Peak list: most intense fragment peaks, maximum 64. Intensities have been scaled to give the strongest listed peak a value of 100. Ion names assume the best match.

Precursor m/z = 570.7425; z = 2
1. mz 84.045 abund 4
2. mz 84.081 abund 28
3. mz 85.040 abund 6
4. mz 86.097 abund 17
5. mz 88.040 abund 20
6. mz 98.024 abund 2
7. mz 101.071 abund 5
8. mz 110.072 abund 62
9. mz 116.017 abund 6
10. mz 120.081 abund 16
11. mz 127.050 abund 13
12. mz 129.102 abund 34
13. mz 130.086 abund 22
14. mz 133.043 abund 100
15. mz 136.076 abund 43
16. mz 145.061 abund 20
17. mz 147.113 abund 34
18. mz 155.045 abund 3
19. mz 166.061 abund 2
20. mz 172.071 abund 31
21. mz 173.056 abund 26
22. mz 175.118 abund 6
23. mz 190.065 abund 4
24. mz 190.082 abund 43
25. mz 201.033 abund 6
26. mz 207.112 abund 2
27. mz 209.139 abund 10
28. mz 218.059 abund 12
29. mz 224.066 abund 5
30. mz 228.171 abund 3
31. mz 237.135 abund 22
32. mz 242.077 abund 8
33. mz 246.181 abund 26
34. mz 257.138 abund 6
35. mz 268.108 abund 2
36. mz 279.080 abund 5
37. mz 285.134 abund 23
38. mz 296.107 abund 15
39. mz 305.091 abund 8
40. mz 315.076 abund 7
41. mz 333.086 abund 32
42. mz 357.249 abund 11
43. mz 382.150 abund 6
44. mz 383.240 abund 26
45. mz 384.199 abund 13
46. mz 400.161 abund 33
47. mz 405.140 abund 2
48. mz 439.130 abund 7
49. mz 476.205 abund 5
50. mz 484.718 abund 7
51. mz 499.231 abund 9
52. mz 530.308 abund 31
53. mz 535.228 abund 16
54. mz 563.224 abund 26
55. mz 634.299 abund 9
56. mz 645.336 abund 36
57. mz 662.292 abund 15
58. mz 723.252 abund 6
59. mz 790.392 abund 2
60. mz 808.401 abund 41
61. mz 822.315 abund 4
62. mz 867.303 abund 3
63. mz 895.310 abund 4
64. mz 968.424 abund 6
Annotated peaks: 133.043: imm(C(cam)), 110.072: imm(H), 136.076: imm(Y), 808.401: y_6, 645.336: y_5, 129.102: y_1-H2O, 147.113: y_1, 400.161: internal-DFH, 333.086: b_3, 530.308: y_4, 84.081: imm(K-NH3), 173.056: b_2, 563.224: internal-YDFH, 246.181: y_2, 383.240: y_3, 285.134: internal-FH, 130.086: y_1-NH3, 237.135: internal-HV, 145.061: a_2, 88.040: a_1, 120.081: imm(F), 218.059: internal-GC[Carbamidomethyl], 209.139: internal-HV-CO, 499.231: internal-DFHV, 305.091: a_3, 439.130: internal-C[Carbamidomethyl]YD, 484.718: y_7++, 315.076: b_3-H2O, 257.138: internal-FH-CO, 968.424: y_7, 476.205: y_7-NH3++, 190.065: internal-GC[Carbamidomethyl]-CO, 895.310: b_7, 228.171: y_2-H2O, 155.045: b_2-H2O, 867.303: a_7, 790.392: y_6-H2O
Candidate sequences:
- DGC[Carbamidomethyl]YDFHVK	high
Molecular formula: C50H69N13O16S; Share of listed intensity explained: 75%; Bonds covered: 7 of 8; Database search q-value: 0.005; Organism: Dreissena polymorpha; Neutral mass: 1139.470 Da; Peptide ends: one end was not made by the enzyme; Residues the ladder does not order: D1-G2

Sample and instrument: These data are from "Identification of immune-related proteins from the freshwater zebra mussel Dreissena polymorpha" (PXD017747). Taxon: Dreissena polymorpha. The study looks for immune proteins of the zebra mussel Dreissena polymorpha by exposing pooled hemolymph ex vivo for 4 h to the protozoan Cryptosporidium parvum or to RNA poly I:C (a virus mimic), against unexposed controls. Hemocytes and plasma were analysed separately by label-free shotgun proteomics, with five replicates per condition and compartment. Enzymatic digestion was performed using trypsin. MS used: Q Exactive HF.